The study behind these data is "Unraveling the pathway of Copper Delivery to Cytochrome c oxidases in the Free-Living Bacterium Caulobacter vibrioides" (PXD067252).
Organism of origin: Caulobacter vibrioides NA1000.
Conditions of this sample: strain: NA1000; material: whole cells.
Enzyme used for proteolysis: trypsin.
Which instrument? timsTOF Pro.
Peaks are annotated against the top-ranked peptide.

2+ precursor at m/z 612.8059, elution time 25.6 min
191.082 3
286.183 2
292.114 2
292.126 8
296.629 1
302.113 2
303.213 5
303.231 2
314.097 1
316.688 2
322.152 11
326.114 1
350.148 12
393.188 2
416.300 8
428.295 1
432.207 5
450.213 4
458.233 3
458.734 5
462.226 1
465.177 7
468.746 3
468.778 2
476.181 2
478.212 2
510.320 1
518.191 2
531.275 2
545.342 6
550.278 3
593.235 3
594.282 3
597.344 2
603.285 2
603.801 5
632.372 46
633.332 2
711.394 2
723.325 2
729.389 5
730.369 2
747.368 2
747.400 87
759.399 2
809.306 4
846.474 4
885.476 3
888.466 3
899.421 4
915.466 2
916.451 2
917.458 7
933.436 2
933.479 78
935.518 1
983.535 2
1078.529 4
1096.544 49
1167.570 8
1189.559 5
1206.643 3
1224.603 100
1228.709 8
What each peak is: y2-17 286.18, b3 292.13, internal-WD 302.11, y2 303.21, y5(2+) 316.69, internal-YW-28 322.15, internal-YW 350.15, y3 416.30, a4 450.21, y7-18(2+) 458.23, y7-17(2+) 458.73, internal-YWD 465.18, b4 478.21, internal-WDSE 518.19, y4 545.34, b5 593.24, p-18(2+) 603.80, y5 632.37, y6-18 729.39, y6-17 730.37, y6 747.40, b7 809.31, y7-18 915.47, y7-17 916.45, y7 933.48, y8-18 1078.53, y8 1096.54, y9 1167.57, p 1224.60
Top candidate: GAYWDSEIKR (firm)
Elemental formula: C55H81N15O17
Protein: Bifunctional protein PutA (putA, A0A0H3C5Q1)
Position in protein: 343-352
Precursor neutral mass: 1223.597 Da
Residues the ladder does not order: K9-R10